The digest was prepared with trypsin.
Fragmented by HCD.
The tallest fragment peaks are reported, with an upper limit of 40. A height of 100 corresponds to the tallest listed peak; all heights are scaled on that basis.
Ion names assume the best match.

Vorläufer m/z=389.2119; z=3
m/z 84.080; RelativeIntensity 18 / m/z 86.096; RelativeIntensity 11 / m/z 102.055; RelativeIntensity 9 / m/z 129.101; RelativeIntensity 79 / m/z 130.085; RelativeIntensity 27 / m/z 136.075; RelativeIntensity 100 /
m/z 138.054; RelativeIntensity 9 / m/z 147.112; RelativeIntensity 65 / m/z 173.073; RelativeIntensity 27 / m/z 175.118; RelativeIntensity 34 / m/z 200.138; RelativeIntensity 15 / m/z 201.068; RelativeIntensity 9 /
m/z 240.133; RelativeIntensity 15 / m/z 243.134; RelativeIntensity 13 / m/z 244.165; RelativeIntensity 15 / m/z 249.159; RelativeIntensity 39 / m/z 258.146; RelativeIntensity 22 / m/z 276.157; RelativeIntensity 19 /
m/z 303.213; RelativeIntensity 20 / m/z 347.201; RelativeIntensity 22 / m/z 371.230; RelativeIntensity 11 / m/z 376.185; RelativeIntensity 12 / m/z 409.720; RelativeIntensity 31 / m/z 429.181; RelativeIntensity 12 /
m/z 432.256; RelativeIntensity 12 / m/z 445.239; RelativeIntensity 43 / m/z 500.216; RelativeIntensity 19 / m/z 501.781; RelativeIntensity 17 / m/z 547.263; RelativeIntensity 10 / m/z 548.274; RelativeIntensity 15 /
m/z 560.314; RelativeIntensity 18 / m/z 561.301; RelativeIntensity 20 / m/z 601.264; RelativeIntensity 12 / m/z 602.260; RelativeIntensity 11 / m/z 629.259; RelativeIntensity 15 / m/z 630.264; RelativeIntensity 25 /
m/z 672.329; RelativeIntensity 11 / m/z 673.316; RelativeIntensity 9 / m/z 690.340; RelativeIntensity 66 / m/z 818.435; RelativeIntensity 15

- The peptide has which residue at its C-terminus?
  Arginine (R)

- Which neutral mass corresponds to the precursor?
  A neutral mass of 1164.614 Da follows from (m/z − 1.00728) × 3.

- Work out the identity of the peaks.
  175.118 (y1), 303.213 (y2), 432.256 (y3), 561.301 (y4), 690.340 (y5), 818.435 (y6), 409.720 (y6++), 445.239 (y7++), 501.781 (y8++), 672.329 (y5-H2O), 673.316 (y5-NH3), 249.159 (a2), 200.138 (internal AK), 240.133 (internal KE-H2O), 258.146 (internal KE), 84.080 (imm(K-NH3)), 86.096 (imm(L/I)), 102.055 (imm(E)), 136.075 (imm(Y))

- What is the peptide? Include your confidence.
  YLAKEEEKR
Match probability: 0.99
Alternatives: nothing close

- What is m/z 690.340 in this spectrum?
  That peak, m/z 690.340, is y5: the last 5 residues (EEEKR), charge 1+.

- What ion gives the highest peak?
  The annotation at m/z 136.075 is imm(Y), which stands for the immonium ion of tyrosine.

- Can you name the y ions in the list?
  y1, y2, y3, y4, y5, y6, y7 and y8.